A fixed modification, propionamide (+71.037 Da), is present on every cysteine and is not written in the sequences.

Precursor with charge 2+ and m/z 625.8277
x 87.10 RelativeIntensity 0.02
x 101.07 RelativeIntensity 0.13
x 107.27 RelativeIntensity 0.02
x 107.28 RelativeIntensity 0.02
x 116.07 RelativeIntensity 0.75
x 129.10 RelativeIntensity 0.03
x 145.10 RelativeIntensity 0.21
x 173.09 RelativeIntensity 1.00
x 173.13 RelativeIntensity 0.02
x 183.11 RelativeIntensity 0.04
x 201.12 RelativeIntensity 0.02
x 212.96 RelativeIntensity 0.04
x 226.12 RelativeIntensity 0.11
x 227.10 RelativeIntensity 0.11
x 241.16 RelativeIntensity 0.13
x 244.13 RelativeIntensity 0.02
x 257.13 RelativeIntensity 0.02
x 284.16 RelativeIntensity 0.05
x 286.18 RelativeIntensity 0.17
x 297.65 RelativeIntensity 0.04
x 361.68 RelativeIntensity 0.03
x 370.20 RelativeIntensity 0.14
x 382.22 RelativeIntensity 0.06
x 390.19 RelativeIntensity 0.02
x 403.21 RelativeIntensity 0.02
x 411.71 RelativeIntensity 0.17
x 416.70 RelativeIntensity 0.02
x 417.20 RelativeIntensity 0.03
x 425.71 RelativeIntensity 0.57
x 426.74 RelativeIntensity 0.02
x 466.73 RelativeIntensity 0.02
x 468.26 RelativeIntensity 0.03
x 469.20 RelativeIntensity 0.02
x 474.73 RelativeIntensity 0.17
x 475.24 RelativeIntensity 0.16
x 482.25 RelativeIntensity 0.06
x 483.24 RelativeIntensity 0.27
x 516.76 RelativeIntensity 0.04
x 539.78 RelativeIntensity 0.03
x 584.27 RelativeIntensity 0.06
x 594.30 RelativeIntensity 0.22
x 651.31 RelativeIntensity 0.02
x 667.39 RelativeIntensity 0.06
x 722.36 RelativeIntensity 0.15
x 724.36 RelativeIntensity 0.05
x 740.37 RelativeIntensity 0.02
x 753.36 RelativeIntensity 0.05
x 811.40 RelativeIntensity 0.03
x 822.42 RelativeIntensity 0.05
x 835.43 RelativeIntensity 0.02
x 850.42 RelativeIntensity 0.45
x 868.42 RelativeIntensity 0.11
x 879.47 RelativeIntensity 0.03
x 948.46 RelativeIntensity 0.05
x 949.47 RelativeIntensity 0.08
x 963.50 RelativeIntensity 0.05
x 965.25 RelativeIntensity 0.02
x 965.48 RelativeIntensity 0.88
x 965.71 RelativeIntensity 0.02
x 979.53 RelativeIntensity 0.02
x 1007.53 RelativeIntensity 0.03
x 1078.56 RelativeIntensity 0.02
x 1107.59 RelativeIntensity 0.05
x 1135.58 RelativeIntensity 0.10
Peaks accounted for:
101.07 → Q immonium
116.07 → y1
145.10 → a2
173.09 → b2
226.12 → y2-H2O
227.10 → y2-NH3
244.13 → y2
257.13 → internal-GAQ
286.18 → b3
382.22 → internal-PGAR
469.20 → internal-PN(+0.98)GAQ
474.73 → y10-NH3++
483.24 → y10++
539.78 → y11++
584.27 → y6
594.30 → internal-PGARPN(+0.98)
667.39 → b7
740.37 → y7
811.40 → y8
868.42 → y9
879.47 → b9
948.46 → y10-NH3
965.48 → y10
979.53 → a11
1007.53 → b11
1078.56 → y11
1107.59 → a12
1135.58 → b12
Top candidate: TALPGARPN(+0.98)GAQP
Estimated confidence: 95%
Modifications: deamidation on N9 | Formula: C53H87N17O18 | Precursor mass error: -0.5 ppm | Bond coverage: 9 of 12 | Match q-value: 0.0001 | Protein match: Receptor for retinol uptake STRA6 (STRA6, Q0V8E7) | Taxon: Bos taurus | Order not fixed by the main ion series: T1-A2, P8-N9, G10-A11

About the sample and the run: The sample under study is from Bos taurus. Recorded for this sample: strain: German Holstein; material: kidney cortex and medulla; medium: total mixed ration, 15% crude protein. The protease here was trypsin. Measurements were performed with Q Exactive HF as the instrument.